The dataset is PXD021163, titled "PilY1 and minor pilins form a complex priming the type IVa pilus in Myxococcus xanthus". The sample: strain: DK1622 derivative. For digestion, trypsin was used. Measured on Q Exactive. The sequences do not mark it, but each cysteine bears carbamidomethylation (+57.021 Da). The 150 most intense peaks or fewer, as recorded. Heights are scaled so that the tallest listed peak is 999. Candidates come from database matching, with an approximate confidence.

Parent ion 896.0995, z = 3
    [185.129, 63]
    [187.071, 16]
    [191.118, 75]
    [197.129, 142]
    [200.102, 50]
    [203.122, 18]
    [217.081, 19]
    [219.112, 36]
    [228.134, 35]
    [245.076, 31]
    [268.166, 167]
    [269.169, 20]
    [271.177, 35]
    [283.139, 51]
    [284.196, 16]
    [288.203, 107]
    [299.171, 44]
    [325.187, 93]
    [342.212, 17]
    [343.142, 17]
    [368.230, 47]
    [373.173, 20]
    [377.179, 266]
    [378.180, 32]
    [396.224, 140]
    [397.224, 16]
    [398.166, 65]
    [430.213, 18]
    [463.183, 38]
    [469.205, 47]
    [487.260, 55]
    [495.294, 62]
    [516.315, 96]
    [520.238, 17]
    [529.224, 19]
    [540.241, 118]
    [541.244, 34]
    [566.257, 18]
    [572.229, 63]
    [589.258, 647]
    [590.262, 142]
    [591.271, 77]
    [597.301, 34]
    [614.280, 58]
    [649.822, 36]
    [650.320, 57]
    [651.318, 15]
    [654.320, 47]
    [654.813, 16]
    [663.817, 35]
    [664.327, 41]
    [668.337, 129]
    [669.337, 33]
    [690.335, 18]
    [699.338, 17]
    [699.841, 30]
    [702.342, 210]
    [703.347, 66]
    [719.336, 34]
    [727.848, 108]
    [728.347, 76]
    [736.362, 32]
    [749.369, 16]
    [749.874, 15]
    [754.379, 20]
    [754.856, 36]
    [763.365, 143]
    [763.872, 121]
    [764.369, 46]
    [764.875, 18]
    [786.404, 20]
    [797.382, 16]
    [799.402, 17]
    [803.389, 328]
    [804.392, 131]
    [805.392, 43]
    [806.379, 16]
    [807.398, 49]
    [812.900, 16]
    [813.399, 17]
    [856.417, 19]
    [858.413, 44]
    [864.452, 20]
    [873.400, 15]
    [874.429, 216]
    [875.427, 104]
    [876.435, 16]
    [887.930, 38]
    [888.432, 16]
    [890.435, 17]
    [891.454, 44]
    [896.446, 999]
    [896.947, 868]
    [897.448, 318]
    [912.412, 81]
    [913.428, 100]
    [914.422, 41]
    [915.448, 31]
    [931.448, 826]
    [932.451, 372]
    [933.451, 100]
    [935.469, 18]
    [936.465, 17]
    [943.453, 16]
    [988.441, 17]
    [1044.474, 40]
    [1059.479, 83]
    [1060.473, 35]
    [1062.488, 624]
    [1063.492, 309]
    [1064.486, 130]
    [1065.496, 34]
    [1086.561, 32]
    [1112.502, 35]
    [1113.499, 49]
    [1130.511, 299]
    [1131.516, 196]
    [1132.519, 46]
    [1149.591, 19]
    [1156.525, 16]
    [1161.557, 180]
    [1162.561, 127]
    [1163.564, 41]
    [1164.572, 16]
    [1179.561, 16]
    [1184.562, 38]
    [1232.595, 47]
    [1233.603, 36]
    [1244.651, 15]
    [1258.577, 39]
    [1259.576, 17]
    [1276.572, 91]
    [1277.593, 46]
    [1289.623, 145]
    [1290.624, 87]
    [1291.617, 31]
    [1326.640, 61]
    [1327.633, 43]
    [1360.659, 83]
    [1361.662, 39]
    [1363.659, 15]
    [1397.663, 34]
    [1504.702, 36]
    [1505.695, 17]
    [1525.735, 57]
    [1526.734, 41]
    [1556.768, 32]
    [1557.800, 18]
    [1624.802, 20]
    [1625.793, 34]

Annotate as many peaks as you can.
377.179,y3 +SDR
589.258,y5 +PD
702.342,y6 +L
803.389,y7 +T
874.429,y8 +A
931.448,y9 +G
1062.488,y10 +M
1161.557,y11 +V
1232.595,y12 +A
1289.623,y13 +G
1360.659,y14 +A
1556.768,y16 +PV
219.112,b2 +AF
463.183,b4 +N(+0.98)E
373.173,b7^2+ +KPG
873.400,b8 +Q
988.441,b9 +D
1059.479,b10 +A
1130.511,b11 +A
614.280,b12^2+ +P
1326.640,b13 +V
663.817,b13^2+
1397.663,b14 +A
699.338,b14^2+
727.848,b15^2+ +G
1525.735,b16 +A
763.365,b16^2+
1624.802,b17 +V
812.900,b17^2+
572.229,y5-17
856.417,y8-18
913.428,y9-18
1044.474,y10-18
1112.502,b11-18
1113.499,b11-17
654.813,b13-18^2+
690.335,b14-18^2+
719.336,b15-17^2+
754.856,b16-17^2+
191.118,a2
890.435,precursor-17^3+
187.071,int. DA
197.129,int. PV
200.102,int. AGA
217.081,int. N(+0.98)E-28
228.134,int. VAG
245.076,int. N(+0.98)E
268.166,int. APV
283.139,int. PGQ
299.171,int. VAGA
325.187,int. PVAG
396.224,int. PVAGA
398.166,int. PGQD
469.205,int. PGQDA
495.294,int. PVAGAV
520.238,int. FN(+0.98)EK
540.241,int. PGQDAA
269.169,int. APV isotope
378.180,y3 isotope
397.224,int. PVAGA isotope
541.244,int. PGQDAA isotope
590.262,y5 isotope
703.347,y6 isotope
728.347,b15^2+ isotope
763.872,b16^2+ isotope
764.369,b16^2+ 2nd isotope
764.875,b16^2+ 3rd isotope
804.392,y7 isotope
805.392,y7 2nd isotope
813.399,b17^2+ isotope
875.427,y8 isotope
876.435,y8 2nd isotope
932.451,y9 isotope
933.451,y9 2nd isotope
1063.492,y10 isotope
1064.486,y10 2nd isotope
1065.496,y10 3rd isotope
1131.516,b11 isotope
1132.519,b11 2nd isotope
1162.561,y11 isotope
1163.564,y11 2nd isotope
1164.572,y11 3rd isotope
1233.603,y12 isotope
1290.624,y13 isotope
1291.617,y13 2nd isotope
1327.633,b13 isotope
1361.662,y14 isotope
1526.734,b16 isotope
1625.793,b17 isotope

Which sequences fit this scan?
  AFN(+0.98)EKPGQDAAPVAGAVMGATLPDSDR [0.95]

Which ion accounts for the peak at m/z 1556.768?
The ion y16 accounts for m/z 1556.768: the last 16 residues (PVAGAVMGATLPDSDR), charge 1+.